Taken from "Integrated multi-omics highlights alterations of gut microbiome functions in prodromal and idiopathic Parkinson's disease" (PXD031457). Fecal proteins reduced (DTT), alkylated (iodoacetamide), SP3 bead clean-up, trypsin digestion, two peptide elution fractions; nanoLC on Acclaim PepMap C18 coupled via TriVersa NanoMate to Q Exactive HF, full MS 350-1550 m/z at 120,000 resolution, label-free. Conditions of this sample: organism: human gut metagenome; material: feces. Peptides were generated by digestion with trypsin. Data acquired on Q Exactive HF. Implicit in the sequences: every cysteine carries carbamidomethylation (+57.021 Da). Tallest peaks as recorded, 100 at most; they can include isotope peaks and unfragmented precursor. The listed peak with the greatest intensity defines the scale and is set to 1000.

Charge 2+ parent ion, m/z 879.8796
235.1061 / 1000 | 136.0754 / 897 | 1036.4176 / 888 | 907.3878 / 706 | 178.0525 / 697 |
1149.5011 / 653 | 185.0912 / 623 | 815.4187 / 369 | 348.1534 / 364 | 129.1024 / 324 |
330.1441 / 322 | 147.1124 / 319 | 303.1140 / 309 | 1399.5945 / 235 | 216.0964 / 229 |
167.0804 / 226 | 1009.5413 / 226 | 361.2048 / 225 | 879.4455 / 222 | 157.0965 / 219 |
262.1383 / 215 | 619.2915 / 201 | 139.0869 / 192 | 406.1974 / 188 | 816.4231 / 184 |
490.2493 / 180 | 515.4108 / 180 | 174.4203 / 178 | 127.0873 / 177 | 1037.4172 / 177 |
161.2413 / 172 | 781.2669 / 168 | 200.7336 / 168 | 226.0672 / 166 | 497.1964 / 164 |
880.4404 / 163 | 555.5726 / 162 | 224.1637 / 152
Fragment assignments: 235.1061 -> a2, 136.0754 -> Y immonium, 1036.4176 -> y8, 907.3878 -> y7, 1149.5011 -> y9, 185.0912 -> PS internal, 348.1534 -> PSY internal, 129.1024 -> y1-H2O, 330.1441 -> PSY-H2O internal, 147.1124 -> y1, 1399.5945 -> y11, 167.0804 -> PS-H2O internal, 361.2048 -> y3, 157.0965 -> PS-CO internal, 262.1383 -> y2, 619.2915 -> y5, 406.1974 -> YLE internal, 490.2493 -> y4, 1037.4172 -> y8 M+1
Top candidate: DFPSYLECQEEVDK
Probability correct: 99%
Modified residues: only the fixed ones; Theoretical neutral mass: 1757.7454 Da; Matched intensity: 65%; Backbone bonds with an ion: 9 of 13; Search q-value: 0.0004; Residues whose order the peaks leave open: D1-P3, S4-Y5, C8-Q9